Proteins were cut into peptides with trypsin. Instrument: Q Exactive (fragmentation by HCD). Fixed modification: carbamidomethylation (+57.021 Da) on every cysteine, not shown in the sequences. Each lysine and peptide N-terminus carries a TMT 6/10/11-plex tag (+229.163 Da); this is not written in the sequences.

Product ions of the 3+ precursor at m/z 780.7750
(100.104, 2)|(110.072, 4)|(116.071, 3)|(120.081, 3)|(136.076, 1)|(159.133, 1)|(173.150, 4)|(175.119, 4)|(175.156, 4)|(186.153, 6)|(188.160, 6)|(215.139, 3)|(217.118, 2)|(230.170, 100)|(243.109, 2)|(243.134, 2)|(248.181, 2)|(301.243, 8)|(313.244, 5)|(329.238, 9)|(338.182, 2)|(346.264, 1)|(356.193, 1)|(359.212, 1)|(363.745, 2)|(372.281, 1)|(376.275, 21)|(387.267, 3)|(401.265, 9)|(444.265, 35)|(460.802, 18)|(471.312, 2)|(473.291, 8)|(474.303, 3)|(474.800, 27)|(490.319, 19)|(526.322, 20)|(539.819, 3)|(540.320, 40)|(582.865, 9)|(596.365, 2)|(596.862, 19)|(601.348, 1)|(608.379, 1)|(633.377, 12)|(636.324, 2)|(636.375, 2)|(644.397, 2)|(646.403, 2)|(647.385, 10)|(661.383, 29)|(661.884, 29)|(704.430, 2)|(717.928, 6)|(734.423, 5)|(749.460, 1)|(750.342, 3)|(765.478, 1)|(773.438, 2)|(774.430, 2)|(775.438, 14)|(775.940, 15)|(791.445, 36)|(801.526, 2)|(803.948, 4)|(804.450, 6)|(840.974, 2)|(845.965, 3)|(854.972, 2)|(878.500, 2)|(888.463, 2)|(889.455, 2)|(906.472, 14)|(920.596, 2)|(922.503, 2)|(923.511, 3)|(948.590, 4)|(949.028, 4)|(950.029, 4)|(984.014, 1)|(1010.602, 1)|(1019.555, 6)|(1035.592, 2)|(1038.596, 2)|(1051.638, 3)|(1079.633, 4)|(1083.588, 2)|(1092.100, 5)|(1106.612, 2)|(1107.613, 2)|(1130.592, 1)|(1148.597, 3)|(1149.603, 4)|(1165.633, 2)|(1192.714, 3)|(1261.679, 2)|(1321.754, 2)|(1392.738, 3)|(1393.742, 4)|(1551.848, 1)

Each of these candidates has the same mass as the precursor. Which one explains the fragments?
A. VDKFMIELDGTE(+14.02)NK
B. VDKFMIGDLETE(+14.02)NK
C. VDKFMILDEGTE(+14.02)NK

A.

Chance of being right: 90%
Annotation: 376.28 is y1 | 490.32 is y2 | 633.38 is y3 | 734.42 is y4 | 791.45 is y5 | 906.47 is y6 | 1019.56 is y7 | 1148.60 is y8 | 1261.68 is y9 | 949.03 is y12²⁺ | 329.24 is b1 | 444.27 is b2 | 801.53 is b3 | 401.27 is b3²⁺ | 948.59 is b4 | 474.80 is b4²⁺ | 1079.63 is b5 | 540.32 is b5²⁺ | 1192.71 is b6 | 596.86 is b6²⁺ | 1321.75 is b7 | 661.38 is b7²⁺ | 717.93 is b8²⁺ | 775.44 is b9²⁺ | 803.95 is b10²⁺ | 473.29 is y2-NH3 | 773.44 is y5-H2O | 888.46 is y6-H2O | 1130.59 is y8-H2O | 845.97 is b11-NH3²⁺ | 301.24 is a1 | 920.60 is a4 | 1051.64 is a5 | 215.14 is int(IE-CO) | 243.13 is int(IE) | 636.38 is int(KFM) | 749.46 is int(KFMI) | 120.08 is F immonium | 230.17 is cleaved tag | 661.88 is b7²⁺ 13C | 775.94 is b9²⁺ 13C | 804.45 is b10²⁺ 13C | 1149.60 is y8 13C